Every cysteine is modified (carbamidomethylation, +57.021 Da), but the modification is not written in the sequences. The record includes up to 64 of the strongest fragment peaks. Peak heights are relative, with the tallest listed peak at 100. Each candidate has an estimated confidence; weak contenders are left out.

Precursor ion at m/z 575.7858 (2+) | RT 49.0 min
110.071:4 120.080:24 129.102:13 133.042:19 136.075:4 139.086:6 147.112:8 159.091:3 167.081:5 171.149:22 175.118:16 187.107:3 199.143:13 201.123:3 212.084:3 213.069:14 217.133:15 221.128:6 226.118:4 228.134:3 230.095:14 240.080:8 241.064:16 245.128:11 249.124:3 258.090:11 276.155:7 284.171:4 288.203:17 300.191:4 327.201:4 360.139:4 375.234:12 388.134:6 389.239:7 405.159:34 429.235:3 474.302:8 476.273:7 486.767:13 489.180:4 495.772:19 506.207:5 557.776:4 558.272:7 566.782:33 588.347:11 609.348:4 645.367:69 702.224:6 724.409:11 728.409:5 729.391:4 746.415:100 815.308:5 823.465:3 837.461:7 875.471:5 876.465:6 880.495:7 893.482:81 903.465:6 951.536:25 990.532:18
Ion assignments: 175.12 = y1, 288.20 = y2, 375.23 = y3, 474.30 = y4, 588.35 = y5, 645.37 = y6, 746.42 = y7, 893.48 = y8, 990.53 = y9, 495.77 = y9++, 258.09 = b2, 405.16 = b3, 506.21 = b4, 728.41 = y7-H2O, 729.39 = y7-NH3, 875.47 = y8-H2O, 876.47 = y8-NH3, 486.77 = y9-H2O++, 240.08 = b2-H2O, 133.04 = a1, 230.10 = a2, 566.78 = precursor-H2O++, 187.11 = int. VS, 201.12 = int. SI, 217.13 = int. PF-CO, 221.13 = int. FT-CO, 245.13 = int. PF, 249.12 = int. FT, 300.19 = int. VSI, 120.08 = imm(F)
Top candidate: CPFTGNVSIR (secure)
Calculated mass: 1149.5601 Da
Error: -2.6 ppm
Matched intensity: 70%
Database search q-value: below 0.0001
Source protein: Small ribosomal subunit protein uS17 (RPS11, P62280)
Protein positions: 60-69
Protein's organism: Homo sapiens
Observed mass: 1149.557 Da
Order not fixed by the main ion series: none
Further peaks fit a co-eluting peptide: VVAGVANALAHK, 2+, precursor 575.34. Ions: 147.11 = y1, 199.14 = b2, 284.17 = y2, 327.20 = b4, 724.41 = y7, 880.50 = y9, 951.54 = y10

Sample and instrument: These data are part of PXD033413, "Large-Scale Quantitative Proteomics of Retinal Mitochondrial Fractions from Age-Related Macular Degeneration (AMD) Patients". The sample analysed here came from Homo sapiens. Conditions of this sample: material: retinal pigment epithelium, organelle-enriched fraction; clinical group: early AMD (Minnesota Grading System stage 2). Proteins were proteolysed with trypsin. Instrument used: Orbitrap Fusion Lumos.